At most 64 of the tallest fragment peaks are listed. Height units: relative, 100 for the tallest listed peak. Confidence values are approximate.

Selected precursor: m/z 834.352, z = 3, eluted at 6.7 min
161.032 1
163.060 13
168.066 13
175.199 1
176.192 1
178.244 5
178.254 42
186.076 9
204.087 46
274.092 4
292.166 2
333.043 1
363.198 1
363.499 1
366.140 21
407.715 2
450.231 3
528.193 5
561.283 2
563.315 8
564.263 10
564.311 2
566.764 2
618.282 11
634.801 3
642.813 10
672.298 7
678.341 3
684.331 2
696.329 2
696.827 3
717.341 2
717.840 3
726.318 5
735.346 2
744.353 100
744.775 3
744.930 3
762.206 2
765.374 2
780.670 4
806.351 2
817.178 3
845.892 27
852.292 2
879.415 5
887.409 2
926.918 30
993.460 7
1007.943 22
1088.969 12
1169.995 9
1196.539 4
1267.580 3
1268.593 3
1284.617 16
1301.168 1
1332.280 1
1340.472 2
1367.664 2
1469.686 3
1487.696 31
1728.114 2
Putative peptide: YKN[Glycan:HexNAc2Hex5]NSDISSTR
ID confidence: 90%
Elemental formula: C98H161N19O56
Protein: Immunoglobulin heavy constant mu (IGHM, P01871)
Residues: 44-54
Organism: Homo sapiens
Observed mass: 2500.034 Da
Annotated peaks:
168.066  HexNAc-2H2O
186.076  HexNAc-H2O
204.087  HexNAc
292.166  b2
363.198  y3
366.140  HexHexNAc
450.231  y4
528.193  Hex2HexNAc
561.283  y10(2+)
563.315  y5
564.263  Y2(3+)
618.282  Y3(3+)
642.813  Y0(2+)
672.298  Y4(3+)
678.341  y6
726.318  Y5(3+)
744.353  Y1(2+)
765.374  y7
845.892  Y2(2+)
879.415  y8
926.918  Y3(2+)
993.460  y9
1007.943  Y4(2+)
1088.969  Y5(2+)
1284.617  Y0
1487.696  Y1

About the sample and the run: Species: Homo sapiens. Conditions of this sample: material: blood plasma IgG; clinical group: healthy control. Cleaved with trypsin. Instrument: Orbitrap Fusion Lumos (fragmentation by HCD).